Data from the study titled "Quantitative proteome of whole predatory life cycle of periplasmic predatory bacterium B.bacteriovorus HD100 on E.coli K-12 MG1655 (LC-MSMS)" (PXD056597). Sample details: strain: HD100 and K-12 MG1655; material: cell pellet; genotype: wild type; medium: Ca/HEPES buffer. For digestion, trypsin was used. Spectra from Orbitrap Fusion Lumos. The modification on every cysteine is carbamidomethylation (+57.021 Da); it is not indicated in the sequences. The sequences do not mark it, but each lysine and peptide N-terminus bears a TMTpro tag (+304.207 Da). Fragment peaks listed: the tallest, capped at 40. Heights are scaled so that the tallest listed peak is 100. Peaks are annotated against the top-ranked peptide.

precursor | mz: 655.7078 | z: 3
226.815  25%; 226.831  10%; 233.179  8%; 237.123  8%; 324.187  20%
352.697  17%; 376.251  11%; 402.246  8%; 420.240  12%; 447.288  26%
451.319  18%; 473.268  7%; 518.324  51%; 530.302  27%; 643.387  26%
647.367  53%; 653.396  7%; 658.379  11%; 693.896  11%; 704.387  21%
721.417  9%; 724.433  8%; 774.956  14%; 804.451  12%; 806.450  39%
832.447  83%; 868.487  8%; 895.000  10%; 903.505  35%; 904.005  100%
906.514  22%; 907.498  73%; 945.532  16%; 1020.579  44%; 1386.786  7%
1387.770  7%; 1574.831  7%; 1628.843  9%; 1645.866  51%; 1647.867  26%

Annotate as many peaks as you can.
- y3 +QVR, 402.25
- y4 +Q, 530.30
- y5 +I, 643.39
- y6 +Y, 806.45
- y7 +T, 907.50
- y8 +I, 1020.58
- b1 +A, 376.25
- b2 +A, 447.29
- b3 +A, 518.32
- b4 +E, 647.37
- b5 +G, 704.39
- b6 +Q, 832.45
- b7 +I, 945.53
- a6, 804.45

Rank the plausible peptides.
AAAEGQIITYIQQVR
P(correct): 99%

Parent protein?
Lipoprotein (Bd0813, Q6MPN5), residues 327 to 341.

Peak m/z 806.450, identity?
Assignment for m/z 806.450: y6, i.e. the last 6 residues (YIQQVR), charge 1+.

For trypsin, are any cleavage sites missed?
There are none.